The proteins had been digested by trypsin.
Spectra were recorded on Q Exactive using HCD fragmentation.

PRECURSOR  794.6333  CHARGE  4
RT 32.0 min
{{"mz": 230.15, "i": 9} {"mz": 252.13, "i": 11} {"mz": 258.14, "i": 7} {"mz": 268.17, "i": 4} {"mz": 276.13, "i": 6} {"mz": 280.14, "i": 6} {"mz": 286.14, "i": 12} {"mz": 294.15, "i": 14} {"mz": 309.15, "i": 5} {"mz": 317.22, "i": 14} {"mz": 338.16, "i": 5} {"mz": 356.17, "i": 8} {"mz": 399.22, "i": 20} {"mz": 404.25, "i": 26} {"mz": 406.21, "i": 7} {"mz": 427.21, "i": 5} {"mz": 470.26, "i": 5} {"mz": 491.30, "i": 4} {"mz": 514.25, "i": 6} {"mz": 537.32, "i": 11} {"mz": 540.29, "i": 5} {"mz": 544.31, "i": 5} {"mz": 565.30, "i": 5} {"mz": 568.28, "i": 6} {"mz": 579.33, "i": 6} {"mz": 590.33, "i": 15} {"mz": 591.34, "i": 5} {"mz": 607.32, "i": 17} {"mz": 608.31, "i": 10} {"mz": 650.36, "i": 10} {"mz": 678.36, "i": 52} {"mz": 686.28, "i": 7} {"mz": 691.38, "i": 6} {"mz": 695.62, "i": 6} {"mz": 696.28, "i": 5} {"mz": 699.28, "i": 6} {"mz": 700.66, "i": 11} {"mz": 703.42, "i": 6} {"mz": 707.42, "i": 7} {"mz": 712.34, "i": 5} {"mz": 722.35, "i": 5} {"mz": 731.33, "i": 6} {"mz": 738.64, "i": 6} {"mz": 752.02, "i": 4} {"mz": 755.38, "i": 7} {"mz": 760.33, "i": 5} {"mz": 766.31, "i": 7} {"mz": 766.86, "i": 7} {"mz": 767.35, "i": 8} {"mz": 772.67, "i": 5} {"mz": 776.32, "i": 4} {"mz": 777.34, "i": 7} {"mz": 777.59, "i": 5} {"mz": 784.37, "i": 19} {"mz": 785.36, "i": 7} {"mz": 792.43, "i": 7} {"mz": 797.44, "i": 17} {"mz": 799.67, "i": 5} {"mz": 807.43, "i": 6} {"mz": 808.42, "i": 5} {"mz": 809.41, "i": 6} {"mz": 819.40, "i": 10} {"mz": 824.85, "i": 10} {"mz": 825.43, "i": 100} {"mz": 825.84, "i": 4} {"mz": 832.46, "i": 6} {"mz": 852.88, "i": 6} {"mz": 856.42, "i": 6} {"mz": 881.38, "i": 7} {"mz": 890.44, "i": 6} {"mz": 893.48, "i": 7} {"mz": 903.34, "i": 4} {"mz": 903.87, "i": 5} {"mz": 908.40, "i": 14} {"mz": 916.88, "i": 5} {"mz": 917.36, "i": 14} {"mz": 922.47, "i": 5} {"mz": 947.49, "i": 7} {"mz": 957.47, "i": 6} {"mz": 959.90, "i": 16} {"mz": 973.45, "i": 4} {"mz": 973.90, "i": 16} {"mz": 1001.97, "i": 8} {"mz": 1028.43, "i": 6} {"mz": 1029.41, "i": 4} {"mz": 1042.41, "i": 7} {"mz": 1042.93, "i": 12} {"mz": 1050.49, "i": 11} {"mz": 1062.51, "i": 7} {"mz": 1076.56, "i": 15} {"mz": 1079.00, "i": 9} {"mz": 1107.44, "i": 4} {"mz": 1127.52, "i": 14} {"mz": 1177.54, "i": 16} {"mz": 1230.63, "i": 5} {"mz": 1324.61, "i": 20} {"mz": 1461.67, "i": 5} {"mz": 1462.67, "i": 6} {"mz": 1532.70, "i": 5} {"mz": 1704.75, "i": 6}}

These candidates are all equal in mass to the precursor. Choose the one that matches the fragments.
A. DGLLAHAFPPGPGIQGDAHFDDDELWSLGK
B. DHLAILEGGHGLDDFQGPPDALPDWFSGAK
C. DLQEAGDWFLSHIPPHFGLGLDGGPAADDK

Option A: DGLLAHAFPPGPGIQGDAHFDDDELWSLGK.

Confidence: 99%
Fragment annotation:
m/z 317.22: y_3 +LGK
m/z 404.25: y_4 +S
m/z 590.33: y_5 +W
m/z 703.42: y_6 +L
m/z 832.46: y_7 +E
m/z 1062.51: y_9 +DD
m/z 1177.54: y_10 +D
m/z 1324.61: y_11 +F
m/z 1461.67: y_12 +H
m/z 731.33: y_12++
m/z 1532.70: y_13 +A
m/z 766.86: y_13++
m/z 1704.75: y_15 +GD
m/z 852.88: y_15++
m/z 973.45: y_17++ +IQ
m/z 1001.97: y_18++ +G
m/z 1050.49: y_19++ +P
m/z 700.66: y_19+++
m/z 1079.00: y_20++ +G
m/z 1127.52: y_21++ +P
m/z 752.02: y_21+++
m/z 784.37: y_22+++ +P
m/z 286.14: b_3 +DGL
m/z 399.22: b_4 +L
m/z 470.26: b_5 +A
m/z 607.32: b_6 +H
m/z 678.36: b_7 +A
m/z 825.43: b_8 +F
m/z 1076.56: b_11 +PPG
m/z 1230.63: b_13 +PG
m/z 908.40: y_16-NH3++
m/z 258.14: a_3
m/z 579.33: a_6
m/z 650.36: a_7
m/z 797.44: a_8
m/z 252.13: int PPG
m/z 268.17: int PGI
m/z 280.14: int AHA
m/z 309.15: int PGPG
m/z 356.17: int HAF
m/z 406.21: int PPGPG
m/z 427.21: int AHAF
m/z 568.28: int PGIQGD
m/z 767.35: y_13++ isotope
m/z 1462.67: y_12 isotope